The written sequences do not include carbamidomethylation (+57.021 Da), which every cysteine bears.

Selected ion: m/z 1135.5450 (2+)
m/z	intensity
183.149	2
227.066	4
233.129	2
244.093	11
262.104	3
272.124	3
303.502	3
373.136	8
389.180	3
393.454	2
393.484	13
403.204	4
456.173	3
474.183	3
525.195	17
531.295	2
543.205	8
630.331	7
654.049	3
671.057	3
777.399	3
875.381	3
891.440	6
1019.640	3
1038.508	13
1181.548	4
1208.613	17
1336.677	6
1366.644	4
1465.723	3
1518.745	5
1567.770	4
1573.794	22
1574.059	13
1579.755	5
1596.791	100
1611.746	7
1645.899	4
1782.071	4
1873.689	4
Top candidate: (+42.01)-SDQTSLPYQGIFNFNINNR [99%]
Mods: acetylation on the N-terminus | Elemental formula: C100H148N28O33 | Calculated mass: 2269.0764 Da | Share of listed intensity explained: 60% | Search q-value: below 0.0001 | Species: Schistosoma mansoni | Observed mass: 2269.075 Da | Residues whose order the peaks leave open: S1-Q3, S5-L6, P7-Y8, G10-I11, N15-I16, N17-R19
Fragment annotation: y13 = 1596.791; y10 = 1208.613; y8 = 1038.508; internal DQ = 244.093; b3 = 373.136; b5-H2O = 543.205; y5 = 630.331; y7 = 891.440; y11 = 1336.677; y13-NH3 = 1579.755; b2-H2O = 227.066; y3 = 403.204; b4 = 474.183; b4-H2O = 456.173; y6 = 777.399; internal PYQ = 389.180

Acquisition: Sampled organism(s): Schistosoma mansoni. Digestion: trypsin.